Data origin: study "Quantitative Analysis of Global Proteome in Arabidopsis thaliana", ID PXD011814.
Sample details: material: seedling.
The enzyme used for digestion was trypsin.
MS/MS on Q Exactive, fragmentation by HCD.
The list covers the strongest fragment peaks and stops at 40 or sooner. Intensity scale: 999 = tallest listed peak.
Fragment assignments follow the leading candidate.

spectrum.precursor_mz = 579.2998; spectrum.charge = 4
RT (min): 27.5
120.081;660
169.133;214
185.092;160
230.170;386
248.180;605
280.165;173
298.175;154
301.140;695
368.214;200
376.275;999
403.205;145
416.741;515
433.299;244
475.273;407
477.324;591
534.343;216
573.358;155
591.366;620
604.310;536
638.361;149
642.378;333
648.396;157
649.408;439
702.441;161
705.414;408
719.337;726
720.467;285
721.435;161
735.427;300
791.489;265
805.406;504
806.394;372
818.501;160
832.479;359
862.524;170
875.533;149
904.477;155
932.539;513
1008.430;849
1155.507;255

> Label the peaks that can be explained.
y1: 376.275
b8: 1008.430
b5: 719.337
immonium F: 120.081
y2: 477.324
b4: 604.310
y4: 649.408
b3: 475.273
tag ion: 230.170
y6: 791.489
b9: 1155.507
int. PSL-H2O: 280.165
y7: 862.524
y5-H2O: 702.441
int. PS: 185.092
int. PSL: 298.175

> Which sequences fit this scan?
* (+229.16)-SSAEDSSDFPSLAAAATTK(+229.16) (99%)

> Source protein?
Eukaryotic translation initiation factor 4B3 (EIF4B3, Q9SZP8), residues 37 to 55.